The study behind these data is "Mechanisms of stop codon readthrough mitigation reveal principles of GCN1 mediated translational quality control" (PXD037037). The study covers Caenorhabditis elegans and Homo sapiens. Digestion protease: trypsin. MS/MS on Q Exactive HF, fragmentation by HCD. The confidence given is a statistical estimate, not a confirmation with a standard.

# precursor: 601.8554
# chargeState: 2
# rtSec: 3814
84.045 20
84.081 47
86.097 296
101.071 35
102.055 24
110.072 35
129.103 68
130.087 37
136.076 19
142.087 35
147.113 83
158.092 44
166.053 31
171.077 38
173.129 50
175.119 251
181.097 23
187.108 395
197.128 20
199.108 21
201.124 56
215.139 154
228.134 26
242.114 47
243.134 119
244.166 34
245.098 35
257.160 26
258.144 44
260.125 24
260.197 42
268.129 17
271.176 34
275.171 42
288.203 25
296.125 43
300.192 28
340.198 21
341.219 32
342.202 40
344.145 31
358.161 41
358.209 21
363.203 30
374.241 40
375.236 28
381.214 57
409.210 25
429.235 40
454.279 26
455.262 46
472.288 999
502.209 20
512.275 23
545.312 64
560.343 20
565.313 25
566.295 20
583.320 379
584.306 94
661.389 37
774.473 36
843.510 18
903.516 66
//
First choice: IK[Carboxymethyl]ELTSVVQK
Est. probability: 0.75
Measured neutral mass: 1201.696 Da
What each peak is:
147.113	y1
275.171	y2
374.241	y3
560.343	y5
661.389	y6
774.473	y7
903.516	y8
545.312	y9^2+
300.192	b2
429.235	b3
129.103	y1-H2O
130.087	y1-NH3
257.160	y2-H2O
258.144	y2-NH3
84.045	E-H2O immonium
84.081	K-NH3 immonium
86.097	L/I immonium
101.071	Q immonium
102.055	E immonium